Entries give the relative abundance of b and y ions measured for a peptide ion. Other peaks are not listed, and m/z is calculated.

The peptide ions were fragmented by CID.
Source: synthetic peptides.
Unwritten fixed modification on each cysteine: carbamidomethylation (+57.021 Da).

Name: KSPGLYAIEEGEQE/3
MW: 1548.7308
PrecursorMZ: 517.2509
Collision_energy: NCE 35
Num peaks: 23
148.060 7 y1
157.097 1 b3++
216.134 1 b2
242.150 9 b5++
276.119 7 y2
313.187 3 b3
359.200 4 b7++
370.208 12 b4
405.162 5 y3
462.183 15 y4
483.293 9 b5
573.295 5 b11++
591.226 4 y5
646.356 30 b6
701.846 100 b13++
717.393 6 b7
720.268 2 y6
830.477 1 b8
833.352 2 y7
904.389 6 y8
959.520 1 b9
1067.453 1 y9
1274.626 1 b12

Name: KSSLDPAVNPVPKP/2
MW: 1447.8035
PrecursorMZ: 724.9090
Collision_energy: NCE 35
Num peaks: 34
216.134 1 b2
244.166 1 y2
303.166 1 b3
341.218 21 y3
350.187 1 b7++
399.721 3 b8++
411.248 2 y8++
416.250 2 b4
440.287 2 y4
456.743 1 b9++
459.774 2 y9++
505.269 8 b10++
517.287 1 y10++
531.277 47 b5
537.340 9 y5
603.330 3 b12++
617.346 5 y12++
628.330 9 b6
651.382 18 y6
667.377 29 b13++
699.367 8 b7
750.451 2 y7
798.436 18 b8
821.488 4 y8
912.479 13 b9
918.541 76 y9
1009.531 1 b10
1033.568 7 y10
1108.600 100 b11
1146.652 1 y11
1205.652 2 b12
1233.684 4 y12
1320.716 8 y13
1333.747 3 b13

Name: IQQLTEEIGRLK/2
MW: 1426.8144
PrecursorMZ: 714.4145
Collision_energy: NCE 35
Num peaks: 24
242.150 33 b2
260.197 9 y2
358.227 1 y6++
370.208 33 b3
416.298 12 y3
473.272 69 y8++
473.319 69 y4
483.293 14 b4
529.814 3 y9++
584.820 76 b10++
586.404 61 y5
593.843 51 y10++
641.362 17 b11++
657.872 31 y11++
842.425 16 b7
844.489 48 y7
945.536 100 y8
955.509 9 b8
1012.531 6 b9
1058.620 62 y9
1168.632 42 b10
1186.679 73 y10
1281.716 34 b11
1314.738 1 y11

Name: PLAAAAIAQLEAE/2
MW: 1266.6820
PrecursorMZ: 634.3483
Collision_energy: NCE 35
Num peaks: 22
211.144 2 b2
219.098 9 y2
282.181 4 b3
348.140 5 y3
353.218 5 b4
424.255 9 b5
461.224 20 y4
495.293 23 b6
589.283 34 y5
608.377 100 b7
660.320 84 y6
679.414 18 b8
773.404 23 y7
807.472 22 b9
844.441 13 y8
915.478 3 y9
920.556 14 b10
986.515 6 y10
1049.599 27 b11
1057.552 2 y11
1120.636 23 b12
1170.636 1 y12

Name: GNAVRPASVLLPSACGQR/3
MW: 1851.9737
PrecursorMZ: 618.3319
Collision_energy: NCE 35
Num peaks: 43
175.119 1 y1
243.109 1 b3
298.169 1 b6++
303.178 1 y2
342.177 1 b4
360.199 2 y3
377.204 1 b8++
388.179 28 y7++
426.738 1 b9++
444.721 6 y8++
483.280 23 b10++
498.278 1 b5
501.263 1 y9++
520.230 3 y4
539.822 100 b11++
550.798 1 y10++
588.348 4 b12++
591.267 3 y5
594.314 1 y11++
595.331 1 b6
629.832 1 y12++
631.864 1 b13++
666.368 1 b7
667.383 4 b14++
678.299 3 y6
678.359 3 y13++
747.398 4 b15++
753.400 1 b8
756.409 1 y14++
775.352 64 y7
805.943 1 y15++
839.938 2 b17++
841.462 1 y16++
852.469 2 b9
888.436 3 y8
898.483 1 y17++
965.553 5 b10
1001.520 1 y9
1078.637 9 b11
1100.588 1 y10
1175.690 1 b12
1333.759 1 b14
1493.789 1 b15

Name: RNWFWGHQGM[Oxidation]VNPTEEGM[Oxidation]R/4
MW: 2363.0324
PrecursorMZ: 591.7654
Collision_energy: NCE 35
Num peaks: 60
175.119 1 y1
190.092 1 y3++
229.119 1 b3++
271.151 1 b2
319.134 1 y5++
322.154 1 y2
328.824 1 b7+++
369.658 1 y6++
371.511 2 b8+++
379.176 10 y3
390.518 1 b9+++
395.693 3 b5++
418.184 39 y7++
424.204 3 b6++
439.530 4 b10+++
457.231 4 b3
472.552 5 b11+++
475.206 7 y8++
492.733 9 b7++
506.554 5 y13+++
508.218 16 y4
510.567 26 b12+++
524.740 6 y9++
525.561 3 y14+++
542.918 8 b13+++
556.762 14 b8++
576.600 48 b14+++
604.299 6 b4
619.614 5 b15+++
626.768 2 y11++
636.610 1 y16+++
637.261 32 y5
658.791 39 b10++
662.629 7 b16+++
681.636 2 b17+++
690.798 2 y12++
698.637 1 y17+++
708.325 26 b11++
730.648 7 b18+++
738.309 6 y6
759.327 2 y13++
765.346 100 b12++
787.838 3 y14++
790.378 1 b5
835.361 24 y7
847.400 4 b6
864.397 4 b14++
880.878 1 y15++
928.918 4 b15++
949.404 1 y8
954.412 1 y16++
984.459 3 b7
993.439 1 b16++
1021.950 1 b17++
1047.451 1 y17++
1048.473 1 y9
1104.473 1 y18++
1112.517 1 b8
1169.539 1 b9
1316.574 1 b10

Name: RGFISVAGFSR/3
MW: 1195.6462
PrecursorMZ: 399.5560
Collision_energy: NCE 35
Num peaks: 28
175.119 18 y1
181.103 1 b3++
205.113 2 y3++
214.130 1 b2
233.624 2 y4++
237.645 1 b4++
262.151 4 y2
269.143 27 y5++
281.161 3 b5++
318.677 7 y6++
330.695 12 b6++
361.198 1 b3
362.193 2 y7++
366.214 96 b7++
409.219 23 y3
418.735 1 y8++
466.241 100 y4
468.259 9 b9++
474.282 4 b4
492.269 1 y9++
520.780 1 y10++
537.278 37 y5
561.314 11 b5
636.346 1 y6
660.383 35 b6
723.378 1 y7
731.420 2 b7
788.441 1 b8

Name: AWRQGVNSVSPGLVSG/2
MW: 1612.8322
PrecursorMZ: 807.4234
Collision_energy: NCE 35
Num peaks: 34
258.124 1 b2
262.140 1 y3
375.224 1 y4
414.225 10 b3
432.245 1 y5
450.228 3 b8++
529.298 56 y6
542.283 7 b4
543.278 3 b10++
591.804 4 b11++
599.305 4 b5
616.330 50 y7
620.315 6 b12++
676.857 31 b13++
678.865 13 y14++
698.373 21 b6
715.398 12 y8
726.391 100 b14++
769.907 35 b15++
771.905 17 y15++
802.430 1 y9
812.416 1 b7
899.448 4 b8
916.473 13 y10
998.517 56 b9
1015.542 4 y11
1072.563 7 y12
1085.549 66 b10
1182.601 2 b11
1200.622 8 y13
1239.623 2 b12
1352.707 5 b13
1356.723 1 y14
1451.775 1 b14

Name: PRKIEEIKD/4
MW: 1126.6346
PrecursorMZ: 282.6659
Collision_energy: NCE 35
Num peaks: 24
127.584 2 b2++
128.090 1 b3+++
131.574 1 y2++
134.045 20 y1
188.116 4 y3++
191.632 2 b3++
208.799 4 b5+++
248.174 2 b4++
251.813 9 b6+++
252.637 4 y4++
254.161 12 b2
262.140 100 y2
312.695 5 b5++
332.206 44 b8+++
344.201 6 y8+++
375.224 27 y3
377.216 82 b6++
382.256 1 b3
433.758 27 b7++
437.748 4 y7++
495.340 1 b4
504.266 1 y4
624.383 1 b5
753.425 1 b6

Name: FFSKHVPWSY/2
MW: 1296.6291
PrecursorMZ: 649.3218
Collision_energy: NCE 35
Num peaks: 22
182.081 1 y1
269.113 5 y2
295.144 6 b2
324.169 1 b5++
382.176 2 b3
422.229 1 b7++
455.193 4 y3
458.737 1 y7++
502.253 12 y8++
510.271 2 b4
515.269 12 b8++
552.245 75 y4
558.785 38 b9++
575.788 10 y9++
746.398 100 b6
788.373 5 y6
843.451 5 b7
916.468 5 y7
1003.500 17 y8
1029.531 8 b8
1116.562 1 b9
1150.568 1 y9